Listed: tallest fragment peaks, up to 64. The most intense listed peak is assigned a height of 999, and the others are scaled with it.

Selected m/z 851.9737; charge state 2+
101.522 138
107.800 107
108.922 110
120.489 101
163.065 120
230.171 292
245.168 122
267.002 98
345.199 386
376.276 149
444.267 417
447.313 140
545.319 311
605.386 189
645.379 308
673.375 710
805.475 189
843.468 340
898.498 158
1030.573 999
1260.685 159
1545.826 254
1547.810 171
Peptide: (tmt)-DVTQPQAEGTAK(tmt)
Match confidence: confident, 99%
Elemental formula: C67[13C]8H125N17[15N]2O25 | Calculated monoisotopic mass: 1701.9303 Da | Explained intensity: 77% | Bond coverage: 8 of 11 | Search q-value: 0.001 | Protein's organism: Mus musculus | Stretches of unproven order: P5-Q6, A7-E8, G9-T10
Peak labels:
101.522 138 unknown
107.800 107 unknown
108.922 110 unknown
120.489 101 unknown
163.065 120 unknown
230.171 292 cleaved tag
245.168 122 unknown
267.002 98 unknown
345.199 386 b1+
376.276 149 y1+
444.267 417 b2+
447.313 140 y2+
545.319 311 b3+
605.386 189 y4+
645.379 308 a4+
673.375 710 b4+
805.475 189 y6+
843.468 340 parent-NH3++
898.498 158 b6+
1030.573 999 y8+
1260.685 159 unknown
1545.826 254 unknown
1547.810 171 unknown

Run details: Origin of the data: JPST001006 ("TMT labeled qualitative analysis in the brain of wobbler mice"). Derived from Mus musculus. Conditions of this sample: material: brain; tmt mix: wobbler and wild type; fraction: 5. Proteins were cut into peptides with trypsin. Which instrument? Q Exactive.